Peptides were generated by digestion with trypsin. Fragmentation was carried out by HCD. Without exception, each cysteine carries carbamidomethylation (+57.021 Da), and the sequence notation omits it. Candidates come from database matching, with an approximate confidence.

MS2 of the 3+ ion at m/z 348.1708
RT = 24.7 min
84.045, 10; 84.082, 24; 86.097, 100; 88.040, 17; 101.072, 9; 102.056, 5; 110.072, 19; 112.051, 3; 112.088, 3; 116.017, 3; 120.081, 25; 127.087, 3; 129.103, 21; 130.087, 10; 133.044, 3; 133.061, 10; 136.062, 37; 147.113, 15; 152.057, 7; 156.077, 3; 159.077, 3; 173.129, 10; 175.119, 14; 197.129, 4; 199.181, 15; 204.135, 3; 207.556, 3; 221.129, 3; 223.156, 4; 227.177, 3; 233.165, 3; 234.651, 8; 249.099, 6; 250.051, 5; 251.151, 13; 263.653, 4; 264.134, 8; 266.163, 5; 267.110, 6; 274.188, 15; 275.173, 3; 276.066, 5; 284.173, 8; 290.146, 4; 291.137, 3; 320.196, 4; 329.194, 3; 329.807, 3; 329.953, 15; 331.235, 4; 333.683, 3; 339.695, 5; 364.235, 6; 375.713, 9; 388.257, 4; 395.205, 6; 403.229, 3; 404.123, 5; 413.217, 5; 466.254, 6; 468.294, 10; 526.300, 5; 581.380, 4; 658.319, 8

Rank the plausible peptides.
DCQLLEHK (confidence 0.99)

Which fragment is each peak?
m/z 147.113: y1
m/z 284.173: y2
m/z 413.217: y3
m/z 526.300: y4
m/z 263.653: y4^2+
m/z 320.196: y5^2+
m/z 276.066: b2
m/z 404.123: b3
m/z 129.103: y1-H2O
m/z 130.087: y1-NH3
m/z 266.163: y2-H2O
m/z 395.205: y3-H2O
m/z 375.713: y6-NH3^2+
m/z 88.040: a1
m/z 84.045: Imm-E-H2O
m/z 84.082: Imm-K-NH3
m/z 86.097: Imm-L/I
m/z 101.072: Imm-Q
m/z 102.056: Imm-E
m/z 110.072: Imm-H
m/z 133.044: Imm-C(cam)

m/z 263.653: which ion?
The ion y4^2+ gives the peak at m/z 263.653; it corresponds to the last 4 residues (LEHK), charge 2+.

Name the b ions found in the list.
b2 and b3.

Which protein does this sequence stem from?
Transcription intermediary factor 1-alpha (TRIM24, O15164), residues 245 to 252; the same sequence is also encoded elsewhere (other genes: 1).

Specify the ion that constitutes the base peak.
m/z: 86.097 | Ion: Imm-L/I | Description: the immonium ion of leucine or isoleucine